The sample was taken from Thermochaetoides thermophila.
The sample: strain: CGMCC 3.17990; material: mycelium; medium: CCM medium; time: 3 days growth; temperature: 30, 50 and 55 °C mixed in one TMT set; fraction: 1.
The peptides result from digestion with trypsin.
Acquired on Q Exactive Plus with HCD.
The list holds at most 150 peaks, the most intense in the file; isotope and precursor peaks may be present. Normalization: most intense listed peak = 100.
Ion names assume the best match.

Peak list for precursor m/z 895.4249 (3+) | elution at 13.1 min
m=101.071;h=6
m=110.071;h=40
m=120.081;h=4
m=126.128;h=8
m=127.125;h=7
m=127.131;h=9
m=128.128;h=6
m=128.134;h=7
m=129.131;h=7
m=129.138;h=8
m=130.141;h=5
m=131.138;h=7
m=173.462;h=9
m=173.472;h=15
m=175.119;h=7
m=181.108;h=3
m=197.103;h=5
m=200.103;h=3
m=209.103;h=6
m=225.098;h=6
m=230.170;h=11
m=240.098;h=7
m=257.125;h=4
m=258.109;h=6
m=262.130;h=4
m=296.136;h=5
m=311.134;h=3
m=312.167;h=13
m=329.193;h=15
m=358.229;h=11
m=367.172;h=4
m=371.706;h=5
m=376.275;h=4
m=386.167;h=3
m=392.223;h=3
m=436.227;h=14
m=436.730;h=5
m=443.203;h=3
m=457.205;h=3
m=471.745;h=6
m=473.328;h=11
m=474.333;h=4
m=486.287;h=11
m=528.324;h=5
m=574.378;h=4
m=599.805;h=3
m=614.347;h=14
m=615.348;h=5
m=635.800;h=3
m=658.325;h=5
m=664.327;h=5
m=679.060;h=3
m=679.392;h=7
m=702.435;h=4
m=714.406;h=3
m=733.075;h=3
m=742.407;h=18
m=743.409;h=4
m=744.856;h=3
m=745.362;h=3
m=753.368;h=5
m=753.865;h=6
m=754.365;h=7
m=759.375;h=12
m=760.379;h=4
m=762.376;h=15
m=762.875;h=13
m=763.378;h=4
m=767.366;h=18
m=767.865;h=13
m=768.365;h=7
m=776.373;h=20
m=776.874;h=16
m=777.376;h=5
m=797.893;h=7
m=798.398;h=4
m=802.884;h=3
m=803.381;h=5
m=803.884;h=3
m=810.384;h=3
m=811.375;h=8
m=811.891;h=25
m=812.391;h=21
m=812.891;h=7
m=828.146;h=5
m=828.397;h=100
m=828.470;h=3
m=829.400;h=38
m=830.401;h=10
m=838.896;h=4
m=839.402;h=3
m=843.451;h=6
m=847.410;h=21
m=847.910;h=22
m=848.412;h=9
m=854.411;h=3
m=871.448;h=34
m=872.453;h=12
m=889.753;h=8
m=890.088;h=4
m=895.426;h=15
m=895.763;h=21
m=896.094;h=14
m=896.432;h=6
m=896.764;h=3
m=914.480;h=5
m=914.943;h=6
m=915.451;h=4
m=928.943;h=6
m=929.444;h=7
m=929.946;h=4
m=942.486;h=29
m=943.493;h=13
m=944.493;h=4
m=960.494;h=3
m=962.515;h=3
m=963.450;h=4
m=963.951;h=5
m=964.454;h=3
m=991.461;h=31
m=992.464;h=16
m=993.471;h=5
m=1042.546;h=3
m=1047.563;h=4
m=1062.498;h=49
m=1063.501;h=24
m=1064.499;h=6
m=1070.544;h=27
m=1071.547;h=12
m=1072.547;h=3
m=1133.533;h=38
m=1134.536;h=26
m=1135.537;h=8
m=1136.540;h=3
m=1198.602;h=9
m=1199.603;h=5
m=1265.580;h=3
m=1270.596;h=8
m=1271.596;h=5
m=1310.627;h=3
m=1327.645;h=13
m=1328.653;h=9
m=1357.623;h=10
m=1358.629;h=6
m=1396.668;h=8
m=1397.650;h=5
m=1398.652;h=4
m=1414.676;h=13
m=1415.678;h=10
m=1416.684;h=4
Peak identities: 175.119 y1 +R | 329.193 y3 +PG | 658.325 y6 +SNQ | 759.375 y7 +T | 828.397 y8 +S[Dehydrated] | 991.461 y9 +Y | 1062.498 y10 +A | 1133.533 y11 +A | 1270.596 y12 +H | 635.800 y12++ | 1357.623 y13 +S | 358.229 b1 +[TMT6plex]-Q | 486.287 b2 +Q | 614.347 b3 +Q | 742.407 b4 +Q | 871.448 b5 +E | 942.486 b6 +A | 1070.544 b7 +Q | 1198.602 b8 +Q | 1327.645 b9 +E | 1414.676 b10 +S | 776.373 b11++ +H | 811.891 b12++ +A | 847.410 b13++ +A | 928.943 b14++ +Y | 963.450 b15++ +S[Dehydrated] | 312.167 y3-NH3 | 810.384 y8-H2O | 811.375 y8-NH3 | 1310.627 b9-NH3 | 1396.668 b10-H2O | 1397.650 b10-NH3 | 767.366 b11-H2O++ | 802.884 b12-H2O++ | 803.381 b12-NH3++ | 838.896 b13-NH3++ | 714.406 a4 | 843.451 a5 | 1042.546 a7 | 889.753 precursor-NH3+++ | 895.426 precursor+++ | 181.108 HA-CO internal | 197.103 SH-CO internal | 200.103 AQ internal | 209.103 HA internal | 225.098 SH internal | 240.098 QE-H2O internal | 257.125 QQ internal | 258.109 QE internal | 296.136 SHA internal | 367.172 SHAA internal | 386.167 QQE internal | 443.203 HAAY internal | 457.205 QQEA internal | 101.071 imm(Q) | 110.071 imm(H) | 230.170 intact tag | 126.128 reporter ion | 127.125 reporter ion | 127.131 reporter ion | 128.128 reporter ion | 128.134 reporter ion | 129.131 reporter ion | 129.138 reporter ion | 130.141 reporter ion | 131.138 reporter ion | 615.348 b3 isotope | 743.409 b4 isotope | 760.379 y7 isotope | 767.865 b11-H2O++ isotope | 768.365 b11-H2O++ 2nd isotope | 776.874 b11++ isotope | 777.376 b11++ 2nd isotope | 803.884 b12-NH3++ isotope | 812.391 b12++ isotope | 812.891 b12++ 2nd isotope | 829.400 y8 isotope | 830.401 y8 2nd isotope | 839.402 b13-NH3++ isotope | 847.910 b13++ isotope | 848.412 b13++ 2nd isotope | 872.453 b5 isotope | 890.088 precursor-NH3+++ isotope | 895.763 precursor+++ isotope | 896.094 precursor+++ 2nd isotope | 896.432 precursor+++ 3rd isotope | 929.444 b14++ isotope | 929.946 b14++ 2nd isotope | 943.493 b6 isotope | 944.493 b6 2nd isotope | 963.951 b15++ isotope | 964.454 b15++ 2nd isotope | 992.464 y9 isotope | 993.471 y9 2nd isotope | 1063.501 y10 isotope | 1064.499 y10 2nd isotope | 1071.547 b7 isotope | 1072.547 b7 2nd isotope | 1134.536 y11 isotope | 1135.537 y11 2nd isotope | 1136.540 y11 3rd isotope | 1199.603 b8 isotope | 1271.596 y12 isotope | 1328.653 b9 isotope | 1358.629 y13 isotope | 1398.652 b10-NH3 isotope | 1415.678 b10 isotope | 1416.684 b10 2nd isotope
Plausible peptides:
1) [TMT6plex]-QQQQEAQQESHAAYS[Dehydrated]TSNQPGR 0.90
Elemental formula: C107[13C]4H171N36[15N]O41
Explained intensity: 84%
Backbone bonds with an ion: 18 of 21
Protein: PSP1 C-terminal domain-containing protein (CTHT_0002170, G0RZ95)
Protein's organism: Chaetomium thermophilum
Neutral mass: 2683.253 Da